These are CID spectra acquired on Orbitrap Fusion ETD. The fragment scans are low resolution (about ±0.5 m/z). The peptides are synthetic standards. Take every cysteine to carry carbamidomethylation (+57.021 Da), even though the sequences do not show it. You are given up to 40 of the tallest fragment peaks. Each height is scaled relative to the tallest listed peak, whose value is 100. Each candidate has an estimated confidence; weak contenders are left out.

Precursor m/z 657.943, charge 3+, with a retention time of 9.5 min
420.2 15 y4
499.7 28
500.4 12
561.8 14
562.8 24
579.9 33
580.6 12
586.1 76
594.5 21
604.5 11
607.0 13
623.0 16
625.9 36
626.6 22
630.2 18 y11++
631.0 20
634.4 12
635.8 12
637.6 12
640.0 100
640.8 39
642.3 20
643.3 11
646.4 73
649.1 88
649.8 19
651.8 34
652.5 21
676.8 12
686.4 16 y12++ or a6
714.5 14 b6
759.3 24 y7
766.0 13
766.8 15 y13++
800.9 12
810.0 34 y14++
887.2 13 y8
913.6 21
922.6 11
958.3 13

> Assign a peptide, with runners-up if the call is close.
EHSSCLQDQQSDHSGEK
Probability: 99%
Lower-ranked matches: none

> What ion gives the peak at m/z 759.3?
For m/z 759.3, the assignment is y7: the last 7 residues (SDHSGEK), charge 1+.

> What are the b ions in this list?
b6.

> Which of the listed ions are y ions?
y4, y7, y8, y11, y13 and y14.